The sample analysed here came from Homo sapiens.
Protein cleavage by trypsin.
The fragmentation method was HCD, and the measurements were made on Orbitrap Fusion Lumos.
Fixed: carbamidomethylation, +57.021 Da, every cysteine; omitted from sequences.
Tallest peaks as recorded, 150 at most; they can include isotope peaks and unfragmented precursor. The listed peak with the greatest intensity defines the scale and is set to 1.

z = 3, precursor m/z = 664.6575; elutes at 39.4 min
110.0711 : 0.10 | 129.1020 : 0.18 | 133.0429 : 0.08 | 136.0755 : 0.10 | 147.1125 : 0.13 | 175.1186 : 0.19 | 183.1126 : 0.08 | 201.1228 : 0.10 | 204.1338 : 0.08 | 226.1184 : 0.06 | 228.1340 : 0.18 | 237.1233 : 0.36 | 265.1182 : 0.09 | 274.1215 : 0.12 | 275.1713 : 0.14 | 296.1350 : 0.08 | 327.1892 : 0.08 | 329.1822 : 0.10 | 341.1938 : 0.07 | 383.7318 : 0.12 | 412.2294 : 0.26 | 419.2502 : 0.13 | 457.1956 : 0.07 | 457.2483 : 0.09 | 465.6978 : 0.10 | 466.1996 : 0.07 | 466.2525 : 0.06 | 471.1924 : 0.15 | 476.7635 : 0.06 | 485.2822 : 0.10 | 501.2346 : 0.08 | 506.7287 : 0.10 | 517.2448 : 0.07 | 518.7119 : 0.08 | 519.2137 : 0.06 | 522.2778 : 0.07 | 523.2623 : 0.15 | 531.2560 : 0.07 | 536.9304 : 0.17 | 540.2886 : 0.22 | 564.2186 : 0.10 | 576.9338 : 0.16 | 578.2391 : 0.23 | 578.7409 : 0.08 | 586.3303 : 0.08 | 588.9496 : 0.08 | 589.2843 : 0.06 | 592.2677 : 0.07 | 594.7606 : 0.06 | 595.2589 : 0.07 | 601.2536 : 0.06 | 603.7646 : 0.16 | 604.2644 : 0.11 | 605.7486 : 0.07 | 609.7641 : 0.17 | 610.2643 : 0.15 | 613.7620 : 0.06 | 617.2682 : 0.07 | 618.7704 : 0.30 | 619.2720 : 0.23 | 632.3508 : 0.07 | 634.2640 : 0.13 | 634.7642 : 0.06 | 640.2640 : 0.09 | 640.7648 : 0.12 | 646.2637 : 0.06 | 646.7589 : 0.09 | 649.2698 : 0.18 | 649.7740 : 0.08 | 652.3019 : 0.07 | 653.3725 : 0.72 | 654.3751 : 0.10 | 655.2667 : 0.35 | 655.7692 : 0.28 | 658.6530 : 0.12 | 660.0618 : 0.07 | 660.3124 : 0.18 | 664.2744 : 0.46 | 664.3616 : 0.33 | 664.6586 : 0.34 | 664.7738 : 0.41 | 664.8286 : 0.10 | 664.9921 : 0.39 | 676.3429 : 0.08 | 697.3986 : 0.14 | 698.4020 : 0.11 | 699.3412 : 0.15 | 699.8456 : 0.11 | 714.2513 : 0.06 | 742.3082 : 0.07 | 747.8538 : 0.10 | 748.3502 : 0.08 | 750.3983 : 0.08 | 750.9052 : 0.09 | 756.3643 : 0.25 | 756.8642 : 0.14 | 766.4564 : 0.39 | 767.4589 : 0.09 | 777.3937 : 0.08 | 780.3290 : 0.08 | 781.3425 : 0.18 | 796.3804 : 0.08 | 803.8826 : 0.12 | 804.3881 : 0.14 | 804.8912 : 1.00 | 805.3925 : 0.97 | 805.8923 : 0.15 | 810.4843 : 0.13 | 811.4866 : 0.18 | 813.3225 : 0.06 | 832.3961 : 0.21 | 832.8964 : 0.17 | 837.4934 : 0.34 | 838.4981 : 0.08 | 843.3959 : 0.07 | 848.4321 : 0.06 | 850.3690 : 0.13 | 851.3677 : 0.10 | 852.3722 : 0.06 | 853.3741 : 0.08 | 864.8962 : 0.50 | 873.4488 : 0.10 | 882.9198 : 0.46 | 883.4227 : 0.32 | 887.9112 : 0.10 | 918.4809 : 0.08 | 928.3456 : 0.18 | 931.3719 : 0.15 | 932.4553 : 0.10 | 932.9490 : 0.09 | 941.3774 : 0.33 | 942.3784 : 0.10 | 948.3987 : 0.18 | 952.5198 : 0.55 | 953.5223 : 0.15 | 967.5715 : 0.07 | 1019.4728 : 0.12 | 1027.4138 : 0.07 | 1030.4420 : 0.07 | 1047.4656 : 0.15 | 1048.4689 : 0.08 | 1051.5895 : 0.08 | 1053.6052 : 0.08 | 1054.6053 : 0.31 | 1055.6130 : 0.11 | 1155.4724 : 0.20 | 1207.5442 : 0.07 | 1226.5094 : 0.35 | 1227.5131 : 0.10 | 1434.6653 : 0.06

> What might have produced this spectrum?
GAVTGHEECVDALLQHGAK
How sure: confident

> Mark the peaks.
110.07 imm. H; 129.10 y1-H2O; 133.04 imm. C(cam); 147.11 y1; 201.12 y2-NH3; 228.13 b3; 275.17 y3; 296.14 int. TGH; 327.19 y6++; 329.18 b4; 383.73 y7++; 412.23 y4; 419.25 y8++; 471.19 b9++; 476.76 y9++; 523.26 b6; 540.29 y5; 578.24 b11++; 578.74 b11++ iso1; 588.95 y16+++; 589.28 y16+++ iso1; 613.76 b12++; 652.30 b7; 653.37 y6; 654.38 y6 iso1; 658.65 parent-H2O+++; 664.66 parent+++; 664.99 parent+++ iso1; 766.46 y7; 767.46 y7 iso1; 781.34 b8; 803.88 y14++; 804.39 y14++ iso1; 832.40 y15++; 832.90 y15++ iso1; 837.49 y8; 838.50 y8 iso1; 882.92 y16++; 883.42 y16++ iso1; 887.91 b17++; 932.46 y17++; 932.95 y17++ iso1; 941.38 b9; 942.38 b9 iso1; 952.52 y9; 953.52 y9 iso1; 1051.59 y10; 1155.47 b11; 1226.51 b12; 1227.51 b12 iso1; 1434.67 b14-H2O